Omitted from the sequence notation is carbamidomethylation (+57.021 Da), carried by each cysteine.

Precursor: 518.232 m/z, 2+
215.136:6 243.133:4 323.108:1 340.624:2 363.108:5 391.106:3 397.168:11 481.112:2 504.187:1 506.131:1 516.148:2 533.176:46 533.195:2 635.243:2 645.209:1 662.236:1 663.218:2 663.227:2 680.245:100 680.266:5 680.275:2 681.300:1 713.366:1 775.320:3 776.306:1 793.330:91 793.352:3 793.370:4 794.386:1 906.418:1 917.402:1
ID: EILFY[Phospho]DR
P(correct): 99%
Could also be: none close
Modified residues: phosphorylation on Y5; Molecular formula: C45H67N10O16P; Monoisotopic mass: 1034.4474 Da; Share of listed intensity explained: 91%; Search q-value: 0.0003; Protein: RNA cytosine C(5)-methyltransferase NSUN2 (NSUN2, Q08J23); Order not shown by the fragments: Y5-R7
Fragment matches: a_2 at 215.136, b_2 at 243.133, y_4++ at 340.624, int FY[Phospho]-CO at 363.108, int FY[Phospho] at 391.106, y_5++ at 397.168, int LFY[Phospho] at 504.187, int FY[Phospho]D at 506.131, y_3-NH3 at 516.148, y_3 at 533.176, y_4-H2O at 662.236, y_4-NH3 at 663.218, y_4 at 680.245, y_5-H2O at 775.320, y_5-NH3 at 776.306, y_5 at 793.330, y_6 at 906.418

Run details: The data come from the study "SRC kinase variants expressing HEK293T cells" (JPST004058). The biological source of the sample is Homo sapiens. The sample: strain: HEK293T; material: cell lysate; extract: TiO2 phosphopeptide enrichment. Digested with trypsin.